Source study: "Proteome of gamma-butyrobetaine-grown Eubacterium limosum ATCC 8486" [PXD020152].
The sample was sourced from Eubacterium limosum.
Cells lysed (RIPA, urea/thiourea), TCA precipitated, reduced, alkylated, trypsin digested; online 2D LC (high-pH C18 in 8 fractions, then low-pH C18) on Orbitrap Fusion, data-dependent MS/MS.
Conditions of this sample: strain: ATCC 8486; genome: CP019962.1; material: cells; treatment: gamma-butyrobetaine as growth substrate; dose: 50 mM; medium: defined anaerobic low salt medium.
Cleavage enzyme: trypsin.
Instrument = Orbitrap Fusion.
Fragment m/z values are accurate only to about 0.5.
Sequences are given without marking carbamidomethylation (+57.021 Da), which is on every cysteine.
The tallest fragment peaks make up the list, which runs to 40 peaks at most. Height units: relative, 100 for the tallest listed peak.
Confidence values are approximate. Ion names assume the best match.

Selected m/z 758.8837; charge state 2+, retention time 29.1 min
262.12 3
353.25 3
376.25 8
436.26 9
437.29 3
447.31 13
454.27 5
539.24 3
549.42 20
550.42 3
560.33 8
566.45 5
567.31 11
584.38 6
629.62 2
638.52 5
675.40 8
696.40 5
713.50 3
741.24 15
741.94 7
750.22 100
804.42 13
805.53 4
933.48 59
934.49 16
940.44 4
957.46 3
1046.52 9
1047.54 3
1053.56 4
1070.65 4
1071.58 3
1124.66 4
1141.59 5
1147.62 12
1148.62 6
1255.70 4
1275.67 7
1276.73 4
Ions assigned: 262.12 (y2+ +SR), 376.25 (y3+ +N), 447.31 (y4+ +A), 560.33 (y5+ +I), 675.40 (y6+ +D), 804.42 (y7+ +E), 933.48 (y8+ +E), 1046.52 (y9+ +I), 1147.62 (y10+ +T), 1275.67 (y11+ +Q), 638.52 (y11++), 584.38 (b5+), 713.50 (b6+ +E), 957.46 (b8+ +ED), 1070.65 (b9+ +I), 1141.59 (b10+ +A), 1255.70 (b11+ +N), 353.25 (b3-NH3+), 454.27 (b4-NH3+), 566.45 (b5-H2O+), 567.31 (b5-NH3+), 696.40 (b6-NH3+), 940.44 (b8-NH3+), 1053.56 (b9-NH3+), 1124.66 (b10-NH3+), 750.22 (precursor-H2O++), 805.53 (y7+ isotope), 934.49 (y8+ isotope), 1047.54 (y9+ isotope), 1071.58 (b9+ isotope), 1148.62 (y10+ isotope), 1276.73 (y11+ isotope)
Likeliest peptide: QLQTIEEDIANSR
Match confidence: very high
Theoretical neutral mass: 1515.7529 Da
Mass error: -0.0 ppm
Cleavages seen: 10 of 12
Residues whose order the peaks leave open: Q1-L2, S12-R13